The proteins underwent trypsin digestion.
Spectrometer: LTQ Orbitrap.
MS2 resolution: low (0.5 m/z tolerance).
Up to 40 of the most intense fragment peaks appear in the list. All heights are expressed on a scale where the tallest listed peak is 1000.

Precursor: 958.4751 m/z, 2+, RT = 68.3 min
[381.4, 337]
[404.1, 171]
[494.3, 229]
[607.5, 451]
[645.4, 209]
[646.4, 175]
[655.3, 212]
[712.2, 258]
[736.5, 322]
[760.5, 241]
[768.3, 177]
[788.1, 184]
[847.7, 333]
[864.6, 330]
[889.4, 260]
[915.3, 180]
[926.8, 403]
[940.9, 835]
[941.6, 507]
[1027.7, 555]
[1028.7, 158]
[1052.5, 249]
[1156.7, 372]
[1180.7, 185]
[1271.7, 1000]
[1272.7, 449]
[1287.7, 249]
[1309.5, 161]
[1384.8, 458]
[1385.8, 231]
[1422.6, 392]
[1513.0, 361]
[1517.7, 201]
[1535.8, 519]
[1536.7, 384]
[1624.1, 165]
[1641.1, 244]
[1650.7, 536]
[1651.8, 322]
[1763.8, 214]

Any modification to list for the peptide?
Yes. The peptide carries the following: oxidation on M1 and a heavy SILAC label on K15.

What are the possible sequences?
M[Oxidation]QQQLDEYQELLDIK[Label:13C(6)]
Match probability: 99%

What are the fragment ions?
381.4 = y3, 404.1 = b3, 494.3 = y4, 607.5 = y5, 645.4 = b5, 736.5 = y6, 760.5 = b6, 864.6 = y7, 889.4 = b7, 1027.7 = y8, 1028.7 = y8+i, 1052.5 = b8, 1156.7 = y9, 1180.7 = b9, 1271.7 = y10, 1272.7 = y10+i, 1309.5 = b10, 1384.8 = y11, 1385.8 = y11+i, 1422.6 = b11, 1513.0 = y12, 1517.7 = b12-18, 1535.8 = b12, 1536.7 = b12+i, 1650.7 = b13, 1651.8 = b13+i, 1763.8 = b14

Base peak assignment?
m/z 1271.7 corresponds to y10, i.e. the last 10 residues (DEYQELLDIK), charge 1+.

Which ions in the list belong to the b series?
b3, b5, b6, b7, b8, b9, b10, b11, b12, b13 and b14.